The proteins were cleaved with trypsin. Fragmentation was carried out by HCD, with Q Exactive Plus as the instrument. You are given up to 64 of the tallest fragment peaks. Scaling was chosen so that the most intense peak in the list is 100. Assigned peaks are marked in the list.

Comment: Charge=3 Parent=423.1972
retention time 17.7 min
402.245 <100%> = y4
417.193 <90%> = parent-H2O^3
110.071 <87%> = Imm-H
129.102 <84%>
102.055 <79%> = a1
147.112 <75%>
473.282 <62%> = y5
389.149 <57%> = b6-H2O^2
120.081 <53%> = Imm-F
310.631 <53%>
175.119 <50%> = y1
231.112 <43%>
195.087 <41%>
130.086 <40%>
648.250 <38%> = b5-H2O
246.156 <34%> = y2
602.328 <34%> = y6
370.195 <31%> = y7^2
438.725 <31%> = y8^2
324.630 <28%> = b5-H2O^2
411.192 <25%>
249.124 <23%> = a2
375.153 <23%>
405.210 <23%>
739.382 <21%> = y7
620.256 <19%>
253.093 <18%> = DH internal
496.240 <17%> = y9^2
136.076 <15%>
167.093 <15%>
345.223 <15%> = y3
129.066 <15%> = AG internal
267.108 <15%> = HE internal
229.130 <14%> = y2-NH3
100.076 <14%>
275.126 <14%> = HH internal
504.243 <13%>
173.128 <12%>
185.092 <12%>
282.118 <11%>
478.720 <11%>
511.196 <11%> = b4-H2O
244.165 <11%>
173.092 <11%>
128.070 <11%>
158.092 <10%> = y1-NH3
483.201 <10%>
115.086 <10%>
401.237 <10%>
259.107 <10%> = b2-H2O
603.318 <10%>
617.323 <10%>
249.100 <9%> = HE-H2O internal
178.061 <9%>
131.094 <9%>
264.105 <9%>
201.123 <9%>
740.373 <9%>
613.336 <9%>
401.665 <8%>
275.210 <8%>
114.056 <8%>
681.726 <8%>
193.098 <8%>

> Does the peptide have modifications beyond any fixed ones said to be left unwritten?
Negative.

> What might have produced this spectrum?
- EFDHHEAGVAR | 99%

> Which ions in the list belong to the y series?
y1, y2, y3, y4, y5, y6, y7, y8 and y9.

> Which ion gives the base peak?
m/z 402.245: y4, the last 4 residues (GVAR), charge 1+.